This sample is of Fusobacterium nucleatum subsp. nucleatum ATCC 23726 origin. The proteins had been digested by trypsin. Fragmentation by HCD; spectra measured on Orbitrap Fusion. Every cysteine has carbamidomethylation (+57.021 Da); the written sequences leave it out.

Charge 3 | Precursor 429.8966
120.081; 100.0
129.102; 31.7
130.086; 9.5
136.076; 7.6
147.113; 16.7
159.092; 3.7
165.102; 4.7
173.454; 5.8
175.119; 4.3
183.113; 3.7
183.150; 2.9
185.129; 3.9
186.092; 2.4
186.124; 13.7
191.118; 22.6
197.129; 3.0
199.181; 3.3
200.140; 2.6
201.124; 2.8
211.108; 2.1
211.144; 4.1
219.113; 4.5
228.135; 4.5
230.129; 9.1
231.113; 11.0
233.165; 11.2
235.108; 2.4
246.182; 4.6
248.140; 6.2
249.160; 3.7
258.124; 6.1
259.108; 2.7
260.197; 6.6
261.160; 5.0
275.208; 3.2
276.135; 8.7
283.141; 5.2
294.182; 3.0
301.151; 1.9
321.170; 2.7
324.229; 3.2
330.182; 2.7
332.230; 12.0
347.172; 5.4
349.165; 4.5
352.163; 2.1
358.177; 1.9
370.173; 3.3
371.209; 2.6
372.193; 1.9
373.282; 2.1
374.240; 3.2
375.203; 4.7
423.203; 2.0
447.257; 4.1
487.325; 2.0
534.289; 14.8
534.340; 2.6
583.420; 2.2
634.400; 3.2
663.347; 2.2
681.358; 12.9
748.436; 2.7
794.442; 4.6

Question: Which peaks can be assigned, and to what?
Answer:
120.08 immonium F
129.10 y1-H2O
130.09 y1-NH3
147.11 y1
186.12 int. GK
191.12 a2
219.11 b2
233.17 int. FL-CO
235.11 int. FS
248.14 int. FQ-CO
261.16 int. FL
275.21 y2
276.14 int. FQ
301.15 int. DGK
332.23 y3
347.17 b3
423.20 int. FQF
447.26 y4
534.29 y5
663.35 y6-H2O
681.36 y6
794.44 y7

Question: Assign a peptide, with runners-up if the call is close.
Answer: AFQFLFSDGKK - 99%

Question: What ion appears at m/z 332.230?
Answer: The signal at m/z 332.230 is annotated y3: the last 3 residues (GKK), charge 1+.

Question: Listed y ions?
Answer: y1, y2, y3, y4, y5, y6 and y7.

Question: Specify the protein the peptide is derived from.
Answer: Pyridoxamine 5'-phosphate oxidase family protein (pdxH3, D5RBV9), residues 28 to 38.